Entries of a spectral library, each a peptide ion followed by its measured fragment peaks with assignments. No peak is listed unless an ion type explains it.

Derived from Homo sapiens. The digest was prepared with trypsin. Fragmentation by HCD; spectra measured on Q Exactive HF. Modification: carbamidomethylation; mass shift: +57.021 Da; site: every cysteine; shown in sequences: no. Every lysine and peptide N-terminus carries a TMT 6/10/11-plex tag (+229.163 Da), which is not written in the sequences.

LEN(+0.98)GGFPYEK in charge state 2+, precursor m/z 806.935
120.081   0.083 (Imm-F)
136.076   0.039 (Imm-Y)
230.170   1.000 (cleaved tag)
233.128   0.054 (internal PY-CO)
261.123   0.041 (internal PY)
315.259   0.209 (a1)
343.254   0.235 (b1)
376.276   0.329 (y1)
390.166   0.037 (internal PYE)
444.302   0.105 (a2)
472.297   0.279 (b2)
487.308   0.021 (y2-H2O)
505.318   0.137 (y2)
559.331   0.020 (a3)
587.324   0.635 (b3)
644.345   0.049 (b4)
668.382   0.042 (y3)
701.366   0.096 (b5)
765.434   0.364 (y4)
820.440   0.146 (a6)
848.435   0.093 (b6)
912.503   0.049 (y5)
969.522   0.032 (y6)
1026.545   0.314 (y7)
1080.557   0.020 (a8)
1108.555   0.021 (b8)
1141.572   0.054 (y8)
1237.597   0.021 (b9)
Probability correct: 99%

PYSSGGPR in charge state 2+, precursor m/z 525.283
112.087   0.132 (Imm-R-NH3)
157.108   0.040 (y1-H2O)
158.092   0.195 (y1-NH3)
175.119   0.276 (y1)
230.170   1.000 (cleaved tag)
255.145   0.393 (y2-NH3)
272.171   0.066 (y2)
312.166   0.201 (y3-NH3)
329.193   0.055 (y3)
369.188   0.105 (y4-NH3)
386.215   0.083 (y4)
456.220   0.057 (y5-NH3)
462.292   0.116 (a2)
473.246   0.092 (y5)
490.287   0.141 (b2)
543.252   0.035 (y6-NH3)
559.307   0.050 (b3-H2O)
560.278   0.111 (y6)
577.318   0.164 (b3)
636.354   0.080 (a4)
646.340   0.061 (b4-H2O)
664.350   0.182 (b4)
693.377   0.047 (a5)
703.361   0.055 (b5-H2O)
721.371   0.301 (b5)
723.341   0.192 (y7)
750.398   0.119 (a6)
778.393   0.391 (b6)
Probability correct: 99%

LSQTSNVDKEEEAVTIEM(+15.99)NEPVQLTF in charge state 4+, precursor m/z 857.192
120.081   0.628 (Imm-F)
166.086   0.481 (y1)
169.134   0.609 (internal PV-CO)
187.144   0.260 (internal TI-CO)
197.128   0.384 (internal PV)
214.155   0.150 (internal QL-CO)
215.139   0.232 (internal TI)
226.082   0.135 (internal NE-H2O)
228.134   0.091 (internal VQ)
230.170   0.536 (cleaved tag)
242.150   0.102 (internal QL)
244.093   0.204 (internal NE)
249.123   0.104 (y2-H2O)
259.075   0.131 (internal EM(+15.99)-H2O)
262.086   0.150 (internal M(+15.99)N)
267.134   0.497 (y2)
277.085   0.129 (internal EM(+15.99))
315.259   0.103 (a1)
325.187   0.645 (internal PVQ)
326.171   0.090 (internal EPV)
341.145   0.083 (internal NEP)
343.254   0.211 (b1)
373.118   0.145 (internal EM(+15.99)N-H2O)
391.128   0.135 (internal EM(+15.99)N)
430.287   0.113 (b2)
438.271   0.093 (internal PVQL)
487.307   0.082 (internal KE)
558.346   0.211 (b3)
659.393   0.178 (b4)
716.414   0.370 (b9++)
728.414   0.090 (b5-H2O)
745.392   0.107 (internal KEEE)
746.425   0.157 (b5)
780.935   0.280 (b10++)
845.457   0.368 (b11++)
860.468   0.287 (b6)
909.978   0.907 (b12++)
945.497   1.000 (b13++)
995.031   0.506 (b14++)
1036.549   0.631 (b15-H2O++)
1045.556   0.316 (b15++)
1074.563   0.322 (b8)
1093.092   0.100 (b16-H2O++)
1166.617   0.120 (b17++)
Probability correct: 98%

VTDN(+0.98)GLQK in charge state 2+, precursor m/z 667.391
230.170   1.000 (cleaved tag)
301.243   0.211 (a1)
329.238   0.190 (b1)
376.275   0.314 (y1)
430.286   0.076 (b2)
487.307   0.022 (y2-NH3)
504.334   0.110 (y2)
545.313   0.289 (b3)
617.418   0.054 (y3)
660.340   0.442 (b4)
674.439   0.559 (y4)
717.362   0.050 (b5)
772.441   0.031 (y5-NH3)
789.465   0.168 (y5)
802.449   0.035 (a6)
830.445   0.039 (b6)
904.496   0.035 (y6)
958.506   0.032 (b7)
1005.541   0.082 (y7)
Probability correct: 99%

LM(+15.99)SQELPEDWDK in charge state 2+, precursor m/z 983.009
230.170   1.000 (cleaved tag)
315.259   0.297 (a1)
342.129   0.038 (internal PED)
343.254   0.258 (b1)
376.276   0.673 (y1)
426.291   0.118 (b2-CH4SO)
490.289   0.036 (b2)
491.303   0.096 (y2)
513.323   0.077 (b3-CH4SO)
641.382   0.168 (b4-CH4SO)
643.236   0.050 (internal PEDWD)
677.382   0.394 (y3)
705.382   0.025 (b4)
770.425   0.545 (b5-CH4SO)
792.409   0.086 (y4)
806.430   0.022 (a5)
834.423   0.102 (b5)
883.509   0.259 (b6-CH4SO)
921.453   0.027 (y5)
947.509   0.048 (b6)
951.007   0.154 (precursor-CH4SO++)
1000.495   0.021 (y6-H2O)
1018.504   0.459 (y6)
1109.608   0.023 (b8-CH4SO)
1131.589   0.077 (y7)
1224.631   0.103 (b9-CH4SO)
1242.630   0.020 (y8-H2O)
1260.634   0.029 (y8)
1371.670   0.021 (y9-NH3)
1475.729   0.026 (y10)
1525.739   0.043 (b11-CH4SO)
1558.763   0.038 (y11-CH4SO)
Probability correct: 99%